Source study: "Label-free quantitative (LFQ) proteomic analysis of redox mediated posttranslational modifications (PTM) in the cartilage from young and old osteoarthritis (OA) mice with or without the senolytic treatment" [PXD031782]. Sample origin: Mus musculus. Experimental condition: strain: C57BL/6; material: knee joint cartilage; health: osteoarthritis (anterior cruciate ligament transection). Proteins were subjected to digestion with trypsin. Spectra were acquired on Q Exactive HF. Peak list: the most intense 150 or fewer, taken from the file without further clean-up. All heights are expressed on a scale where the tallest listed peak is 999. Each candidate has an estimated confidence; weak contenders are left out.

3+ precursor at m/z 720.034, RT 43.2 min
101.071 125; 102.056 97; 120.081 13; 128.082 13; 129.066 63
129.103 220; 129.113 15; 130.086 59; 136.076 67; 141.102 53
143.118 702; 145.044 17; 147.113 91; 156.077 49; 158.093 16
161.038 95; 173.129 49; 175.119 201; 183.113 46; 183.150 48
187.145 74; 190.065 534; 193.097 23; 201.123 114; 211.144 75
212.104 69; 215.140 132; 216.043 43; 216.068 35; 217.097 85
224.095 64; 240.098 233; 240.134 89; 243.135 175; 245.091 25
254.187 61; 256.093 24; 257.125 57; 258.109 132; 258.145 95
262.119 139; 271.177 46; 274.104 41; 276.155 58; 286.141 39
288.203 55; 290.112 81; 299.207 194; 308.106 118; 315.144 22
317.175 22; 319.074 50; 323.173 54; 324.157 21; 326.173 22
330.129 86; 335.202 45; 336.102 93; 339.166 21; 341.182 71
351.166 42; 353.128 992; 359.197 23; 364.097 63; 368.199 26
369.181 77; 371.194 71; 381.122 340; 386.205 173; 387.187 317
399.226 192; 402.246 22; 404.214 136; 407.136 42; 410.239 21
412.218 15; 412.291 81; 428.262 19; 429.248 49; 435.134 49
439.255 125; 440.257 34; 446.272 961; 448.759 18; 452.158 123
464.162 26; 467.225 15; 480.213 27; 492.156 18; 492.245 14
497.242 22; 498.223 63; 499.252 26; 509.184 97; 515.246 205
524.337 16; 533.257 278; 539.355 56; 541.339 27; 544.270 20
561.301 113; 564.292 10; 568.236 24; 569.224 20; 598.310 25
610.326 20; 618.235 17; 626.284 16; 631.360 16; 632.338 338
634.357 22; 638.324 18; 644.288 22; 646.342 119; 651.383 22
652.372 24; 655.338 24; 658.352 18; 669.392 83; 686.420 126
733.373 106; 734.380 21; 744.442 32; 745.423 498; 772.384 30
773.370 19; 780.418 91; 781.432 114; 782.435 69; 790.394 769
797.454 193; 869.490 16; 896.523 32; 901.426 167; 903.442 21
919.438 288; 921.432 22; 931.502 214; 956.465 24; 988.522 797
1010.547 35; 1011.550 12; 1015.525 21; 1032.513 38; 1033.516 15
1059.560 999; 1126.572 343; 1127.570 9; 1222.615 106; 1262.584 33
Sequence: (cam)-IKLEQQVDDLEGSLEQEK
Probability correct: 70%
Precursor neutral mass: 2157.080 Da
Assignments: 147.11 y1 | 276.16 y2 | 404.21 y3 | 533.26 y4 | 646.34 y5 | 733.37 y6 | 790.39 y7 | 919.44 y8 | 1032.51 y9 | 1262.58 y11 | 299.21 b2 | 412.29 b3 | 541.34 b4 | 669.39 b5 | 335.20 b5++ | 797.45 b6 | 399.23 b6++ | 896.52 b7 | 448.76 b7++ | 1126.57 b9 | 129.10 y1-H2O | 130.09 y1-NH3 | 258.15 y2-H2O | 386.21 y3-H2O | 387.19 y3-NH3 | 515.25 y4-H2O | 772.38 y7-H2O | 773.37 y7-NH3 | 901.43 y8-H2O | 921.43 y16-H2O++ | 141.10 b2-H2O++ | 651.38 b5-H2O | 652.37 b5-NH3 | 780.42 b6-NH3 | 1222.62 b10-NH3 | 143.12 a1 | 256.09 int(EGS-H2O) | 274.10 int(EGS) | 330.13 int(VDD) | 371.19 int(LEQ) | 499.25 int(LEQQ) | 101.07 Imm-Q | 102.06 Imm-E | 734.38 y6 13C | 1033.52 y9 13C | 1127.57 b9 13C